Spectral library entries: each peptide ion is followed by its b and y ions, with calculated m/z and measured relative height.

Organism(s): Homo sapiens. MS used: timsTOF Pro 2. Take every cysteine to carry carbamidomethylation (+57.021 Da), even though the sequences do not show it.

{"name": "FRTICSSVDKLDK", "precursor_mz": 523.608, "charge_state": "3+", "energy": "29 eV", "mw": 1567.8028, "ms2": [[359.211, 3.64, "y6(2+)"], [375.224, 52.64, "y3"], [402.727, 42.11, "y7(2+)"], [405.224, 14.58, "b3"], [426.705, 67.63, "b7(2+)"], [503.319, 59.13, "y4"], [518.309, 25.51, "b4"], [526.258, 11.33, "y9(2+)"], [618.346, 34.81, "y5"], [633.324, 29.96, "y11(2+)"], [654.342, 37.26, "b11(2+)"], [678.339, 39.67, "b5"], [711.856, 52.25, "b12(2+)"], [717.414, 48.17, "y6"], [765.371, 40.89, "b6"], [804.446, 52.25, "y7"], [852.403, 100.00, "b7"], [891.478, 41.70, "y8"], [951.472, 29.15, "b8"], [1051.509, 27.93, "y9"], [1066.499, 36.84, "b9"], [1164.593, 12.55, "y10"]]}

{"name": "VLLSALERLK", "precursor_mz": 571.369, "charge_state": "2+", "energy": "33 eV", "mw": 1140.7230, "ms2": [[213.160, 12.81, "b2"], [260.197, 6.81, "y2"], [326.244, 9.39, "b3"], [413.276, 6.18, "b4"], [416.298, 18.47, "y3"], [484.313, 7.44, "b5"], [545.341, 18.47, "y4"], [597.397, 4.16, "b6"], [658.425, 27.88, "y5"], [729.462, 37.65, "y6"], [816.494, 100.00, "y7"], [882.541, 4.22, "b8"], [929.578, 72.66, "y8"], [995.625, 6.49, "b9"], [1042.662, 9.01, "y9"]]}

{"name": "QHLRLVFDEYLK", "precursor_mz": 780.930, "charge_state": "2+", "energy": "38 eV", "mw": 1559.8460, "ms2": [[260.197, 60.25, "y2"], [266.125, 67.14, "b2"], [379.209, 63.72, "b3"], [423.260, 46.58, "y3"], [552.303, 34.94, "y4"], [648.394, 60.25, "b5"], [667.330, 100.00, "y5"], [747.462, 86.96, "b6"], [814.398, 19.86, "y6"], [894.531, 61.62, "b7"], [1009.558, 58.89, "b8"], [1138.600, 42.46, "b9"], [1295.736, 43.14, "y10"], [1301.664, 34.94, "b10"], [1414.748, 41.77, "b11"]]}

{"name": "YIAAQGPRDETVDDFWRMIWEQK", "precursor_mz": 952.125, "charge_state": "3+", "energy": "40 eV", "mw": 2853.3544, "ms2": [[275.171, 100.00, "y2"], [352.192, 53.76, "y5(2+)"], [590.293, 25.85, "y4"], [604.309, 82.32, "b6"], [662.337, 78.91, "y9(2+)"], [719.850, 53.76, "y10(2+)"], [766.355, 69.38, "b14(2+)"], [834.418, 100.00, "y6"], [972.490, 97.27, "b9"], [990.519, 31.30, "y7"], [1010.979, 44.21, "b17(2+)"], [1076.500, 45.58, "b18(2+)"], [1101.532, 17.69, "b10"], [1133.042, 42.85, "b19(2+)"], [1226.081, 59.18, "b20(2+)"], [1289.611, 34.01, "y21(2+)"], [1290.602, 74.85, "b21(2+)"], [1354.632, 20.41, "b22(2+)"]]}

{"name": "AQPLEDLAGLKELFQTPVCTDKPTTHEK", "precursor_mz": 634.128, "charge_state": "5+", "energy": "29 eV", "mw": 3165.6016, "ms2": [[297.156, 41.89, "b3"], [420.732, 50.49, "y7(2+)"], [514.262, 39.99, "y4"], [539.282, 24.76, "b5"], [608.785, 45.70, "y10(2+)"], [633.340, 50.98, "b12(2+)"], [654.309, 38.09, "b6"], [658.319, 38.09, "y11(2+)"], [689.882, 39.99, "b13(2+)"], [706.846, 100.00, "y12(2+)"], [712.362, 79.54, "y6"], [757.369, 52.39, "y13(2+)"], [767.393, 27.61, "b7"], [821.399, 60.94, "y14(2+)"], [827.446, 34.28, "b15(2+)"], [838.430, 42.38, "b8"], [840.457, 20.00, "y7"], [894.933, 21.42, "y15(2+)"], [895.452, 54.30, "b9"], [951.475, 36.67, "y16(2+)"], [1056.532, 17.14, "y9"], [1216.563, 23.80, "y10"], [1265.674, 9.05, "b12"]]}

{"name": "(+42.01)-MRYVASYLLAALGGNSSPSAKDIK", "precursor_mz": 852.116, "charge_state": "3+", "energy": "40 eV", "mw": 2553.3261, "ms2": [[260.197, 53.12, "y2"], [375.224, 100.00, "y3"], [503.319, 60.84, "y4"], [552.288, 27.27, "y11(2+)"], [637.341, 74.12, "y13(2+)"], [661.388, 79.00, "y6"], [672.859, 89.50, "y14(2+)"], [708.378, 47.56, "y15(2+)"], [758.441, 62.26, "y7"], [821.462, 87.40, "y17(2+)"], [845.473, 27.27, "y8"], [902.994, 6.99, "y18(2+)"], [932.505, 70.61, "y9"], [1046.548, 65.72, "y10"], [1103.569, 14.69, "y11"], [1160.591, 83.94, "y12"], [1273.675, 72.02, "y13"], [1344.712, 25.17, "y14"], [1415.749, 34.96, "y15"]]}

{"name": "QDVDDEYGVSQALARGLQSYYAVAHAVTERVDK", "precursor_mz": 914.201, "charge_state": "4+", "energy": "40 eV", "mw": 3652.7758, "ms2": [[244.093, 52.64, "b2"], [343.161, 47.36, "b3"], [458.188, 100.00, "b4"], [573.215, 71.34, "b5"], [702.258, 49.71, "b6"], [747.400, 67.82, "y6"], [865.321, 21.64, "b7"], [909.437, 36.84, "b17(2+)"], [917.505, 67.82, "y8"], [918.966, 35.08, "y16(2+)"], [1054.564, 36.25, "y9"], [1209.648, 22.80, "y22(2+)"], [1273.677, 53.22, "y23(2+)"]]}

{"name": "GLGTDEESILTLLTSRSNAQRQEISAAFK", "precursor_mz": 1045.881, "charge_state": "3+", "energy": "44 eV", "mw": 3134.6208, "ms2": [[294.181, 100.00, "y2"], [444.209, 81.84, "b5"], [523.287, 39.99, "y5"], [636.372, 50.93, "y6"], [702.294, 38.18, "b7"], [893.473, 98.19, "y8"], [1117.616, 44.24, "y20(2+)"], [1229.626, 34.55, "b12"], [1282.196, 67.29, "y23(2+)"], [1404.230, 53.96, "y25(2+)"], [1443.758, 46.07, "b14"], [1483.265, 50.93, "y27(2+)"]]}

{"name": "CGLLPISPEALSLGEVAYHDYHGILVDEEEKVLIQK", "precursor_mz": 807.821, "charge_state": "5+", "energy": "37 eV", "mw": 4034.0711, "ms2": [[218.059, 22.63, "b2"], [275.171, 27.51, "y2"], [331.143, 100.00, "b3"], [429.276, 38.53, "y7(2+)"], [444.228, 41.60, "b4"], [493.798, 40.36, "y8(2+)"], [501.340, 33.64, "y4"], [541.280, 55.96, "b5"], [600.408, 38.84, "y5"], [615.832, 40.97, "y10(2+)"], [654.364, 46.78, "b6"], [665.367, 19.57, "y11(2+)"], [728.503, 29.05, "y6"], [741.396, 27.22, "b7"], [778.451, 29.66, "y13(2+)"], [806.961, 33.33, "y14(2+)"], [857.545, 20.48, "y7"], [967.492, 21.72, "b9"], [986.588, 14.67, "y8"], [1014.536, 24.16, "y17(2+)"], [1038.529, 22.63, "b10"], [1083.066, 34.55, "y18(2+)"], [1115.631, 17.74, "y9"], [1151.613, 10.09, "b11"], [1200.116, 22.33, "y20(2+)"], [1230.658, 11.93, "y10"], [1249.650, 5.81, "y21(2+)"], [1342.682, 28.12, "y23(2+)"], [1399.224, 17.13, "y24(2+)"], [1408.750, 21.11, "b14"], [1442.740, 16.82, "y25(2+)"], [1654.295, 2.75, "b30(2+)"]]}

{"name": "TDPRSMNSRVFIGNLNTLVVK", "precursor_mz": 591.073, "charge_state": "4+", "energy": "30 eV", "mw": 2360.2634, "ms2": [[217.082, 38.38, "b2"], [246.181, 33.01, "y2"], [345.250, 11.79, "y3"], [393.758, 41.09, "y7(2+)"], [458.334, 57.91, "y4"], [557.268, 33.33, "b5"], [559.381, 100.00, "y5"], [572.780, 24.24, "b10(2+)"], [646.314, 53.52, "b11(2+)"], [673.424, 81.49, "y6"], [688.308, 24.24, "b6"], [702.856, 23.23, "b12(2+)"], [731.367, 93.95, "b13(2+)"], [780.467, 33.01, "y14(2+)"], [786.508, 39.72, "y7"], [788.388, 61.62, "b14(2+)"], [844.930, 63.28, "b15(2+)"], [900.551, 10.44, "y8"], [957.573, 18.52, "y9"], [1009.018, 20.54, "b18(2+)"], [1058.552, 29.96, "b19(2+)"], [1070.657, 30.30, "y10"]]}

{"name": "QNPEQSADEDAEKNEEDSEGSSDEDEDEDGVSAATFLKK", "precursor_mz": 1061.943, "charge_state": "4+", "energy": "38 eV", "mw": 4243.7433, "ms2": [[535.360, 35.18, "y4"], [568.819, 100.00, "y11(2+)"], [877.410, 6.21, "y16(2+)"], [1021.955, 66.21, "y19(2+)"], [1073.420, 58.64, "b19(2+)"], [1216.017, 72.41, "y23(2+)"]]}

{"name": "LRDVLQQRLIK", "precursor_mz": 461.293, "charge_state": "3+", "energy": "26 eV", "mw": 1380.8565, "ms2": [[260.197, 16.32, "y2"], [385.219, 28.20, "b3"], [393.253, 30.30, "y6(2+)"], [484.288, 67.82, "b4"], [499.329, 12.35, "y8(2+)"], [505.299, 100.00, "b8(2+)"], [529.382, 20.28, "y4"], [556.843, 18.42, "y9(2+)"], [561.841, 42.19, "b9(2+)"], [597.372, 41.97, "b5"], [618.383, 48.24, "b10(2+)"], [657.441, 29.37, "y5"], [725.430, 19.12, "b6"], [785.499, 13.05, "y6"], [853.489, 9.79, "b7"], [898.583, 17.48, "y7"]]}

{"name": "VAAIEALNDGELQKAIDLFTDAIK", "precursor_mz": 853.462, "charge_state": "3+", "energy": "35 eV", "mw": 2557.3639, "ms2": [[242.150, 54.05, "b3"], [355.234, 45.95, "b4"], [484.277, 100.00, "b5"], [553.808, 45.95, "y10(2+)"], [555.314, 92.43, "b6"], [668.398, 73.54, "b7"], [681.885, 47.56, "y12(2+)"], [694.377, 35.13, "y6"], [762.407, 44.34, "b15(2+)"], [818.949, 59.47, "b16(2+)"], [831.459, 47.02, "y15(2+)"], [876.462, 46.48, "b17(2+)"], [888.973, 72.41, "y16(2+)"], [897.468, 33.52, "b9"], [922.488, 48.12, "y8"], [945.994, 65.43, "y17(2+)"], [954.489, 42.16, "b10"], [1002.536, 44.87, "y18(2+)"], [1035.572, 17.83, "y9"], [1038.055, 73.54, "y19(2+)"], [1083.532, 34.59, "b11"], [1102.576, 85.40, "y20(2+)"], [1106.609, 28.10, "y10"], [1159.118, 68.12, "y21(2+)"], [1194.636, 71.88, "y22(2+)"], [1196.616, 42.70, "b12"], [1230.155, 49.73, "y23(2+)"], [1475.847, 28.64, "y13"]]}

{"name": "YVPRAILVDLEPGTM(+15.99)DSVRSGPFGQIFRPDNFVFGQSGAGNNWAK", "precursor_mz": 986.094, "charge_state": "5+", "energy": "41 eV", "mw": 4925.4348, "ms2": [[263.139, 41.11, "b2"], [404.229, 27.54, "y3"], [452.717, 62.30, "y9(2+)"], [514.300, 100.00, "b9(2+)"], [516.747, 61.43, "y10(2+)"], [518.272, 21.19, "y4"], [545.257, 46.61, "y11(2+)"], [570.842, 81.35, "b10(2+)"], [587.330, 45.75, "b5"], [618.791, 50.00, "y12(2+)"], [632.315, 36.87, "y5"], [635.364, 91.94, "b11(2+)"], [689.337, 83.50, "y6"], [700.414, 26.68, "b6"], [760.374, 49.58, "y7"], [762.925, 16.10, "b14(2+)"], [813.498, 24.57, "b7"], [817.395, 79.64, "y8"], [904.427, 71.19, "y9"], [912.567, 28.39, "b8"], [987.006, 35.18, "b18(2+)"], [1027.594, 35.18, "b9"], [1032.486, 17.80, "y10"], [1089.507, 72.02, "y11"], [1140.678, 33.06, "b10"], [1236.576, 28.39, "y12"], [1269.720, 69.48, "b11"], [1279.122, 29.66, "y23(2+)"], [1327.649, 21.61, "y24(2+)"], [1335.644, 23.30, "y13"]]}